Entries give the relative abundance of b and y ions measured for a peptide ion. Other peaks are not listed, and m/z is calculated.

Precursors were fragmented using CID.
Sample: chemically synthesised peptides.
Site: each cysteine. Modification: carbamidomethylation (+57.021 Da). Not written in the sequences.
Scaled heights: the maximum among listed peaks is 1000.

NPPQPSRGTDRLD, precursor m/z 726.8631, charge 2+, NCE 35
(309.156 | 20) b3
(403.230 | 440) y3
(437.214 | 30) b4
(468.238 | 10) b9^2+
(508.760 | 40) y9^2+
(518.257 | 20) y4
(525.752 | 30) b10^2+
(603.802 | 870) b11^2+
(619.305 | 20) y5
(621.299 | 520) b6
(660.344 | 770) b12^2+
(669.842 | 1000) y12^2+
(676.326 | 80) y6
(777.400 | 30) b7
(919.459 | 10) y8
(1016.512 | 30) y9
(1050.496 | 620) b10
(1144.571 | 20) y10
(1206.597 | 10) b11
(1241.623 | 20) y11

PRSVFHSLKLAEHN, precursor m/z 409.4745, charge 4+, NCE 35
(133.061 | 60) y1
(220.634 | 30) b4^2+
(235.603 | 20) y4^2+
(242.134 | 10) b6^3+
(254.161 | 30) b2
(270.120 | 60) y2
(271.145 | 10) b7^3+
(292.145 | 140) y5^2+
(294.169 | 20) b5^2+
(304.503 | 70) y8^3+
(341.193 | 40) b3
(350.189 | 190) y9^3+
(351.538 | 50) b9^3+
(356.193 | 40) y6^2+
(362.698 | 300) b6^2+
(389.233 | 230) b10^3+
(399.162 | 150) y3
(440.262 | 220) b4
(455.926 | 20) b12^3+
(456.251 | 310) y8^2+
(461.246 | 20) y12^3+
(462.756 | 80) b8^2+
(470.199 | 280) y4
(501.612 | 1000) b13^3+
(513.279 | 20) y13^3+
(524.780 | 250) y9^2+
(526.804 | 310) b9^2+
(583.283 | 110) y5
(587.330 | 240) b5
(598.315 | 60) y10^2+
(683.385 | 40) b12^2+
(711.378 | 10) y6
(724.389 | 20) b6
(811.421 | 10) b7
(924.505 | 20) b8

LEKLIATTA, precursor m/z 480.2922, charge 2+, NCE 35
(191.103 | 240) y2
(243.134 | 180) b2
(292.150 | 110) y3
(363.187 | 280) y4
(371.229 | 70) b3
(385.245 | 20) b7^2+
(435.768 | 390) b8^2+
(484.313 | 30) b4
(589.356 | 70) y6
(597.397 | 1000) b5
(668.434 | 300) b6
(717.451 | 400) y7
(769.482 | 320) b7
(846.493 | 40) y8
(870.529 | 30) b8

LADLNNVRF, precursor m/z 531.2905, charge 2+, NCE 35
(166.086 | 40) y1
(185.128 | 250) b2
(300.155 | 480) b3
(322.187 | 620) y2
(325.174 | 20) y5^2+
(381.716 | 20) y6^2+
(413.239 | 200) b4
(421.256 | 240) y3
(439.230 | 250) y7^2+
(448.751 | 760) b8^2+
(474.749 | 90) y8^2+
(535.299 | 40) y4
(641.325 | 60) b6
(649.342 | 880) y5
(740.394 | 150) b7
(762.426 | 280) y6
(877.453 | 1000) y7
(896.495 | 90) b8
(948.490 | 120) y8

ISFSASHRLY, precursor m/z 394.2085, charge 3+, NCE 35
(201.123 | 110) b2
(373.701 | 10) y6^2+
(417.217 | 40) y7^2+
(443.730 | 20) b8^2+
(490.751 | 640) y8^2+
(534.267 | 1000) y9^2+

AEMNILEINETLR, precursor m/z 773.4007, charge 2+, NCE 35
(288.203 | 30) y2
(332.127 | 20) b3
(389.251 | 80) y3
(446.170 | 50) b4
(518.293 | 90) y4
(559.254 | 360) b5
(632.336 | 430) y5
(672.339 | 190) b6
(673.361 | 180) y11^2+
(737.882 | 20) y12^2+
(745.420 | 450) y6
(801.381 | 110) b7
(874.463 | 570) y7
(914.465 | 220) b8
(987.547 | 1000) y8
(1028.508 | 50) b9
(1100.631 | 110) y9
(1157.551 | 70) b10
(1214.674 | 80) y10
(1258.598 | 40) b11
(1345.714 | 30) y11
(1371.682 | 30) b12

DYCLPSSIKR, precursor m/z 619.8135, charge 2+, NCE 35
(279.098 | 50) b2
(303.214 | 10) y2
(344.211 | 10) y6^2+
(416.298 | 20) y3
(439.128 | 330) b3
(480.768 | 200) y8^2+
(503.330 | 20) y4
(552.212 | 50) b4
(562.300 | 410) y9^2+
(590.362 | 30) y5
(687.415 | 1000) y6
(800.499 | 230) y7
(960.530 | 90) y8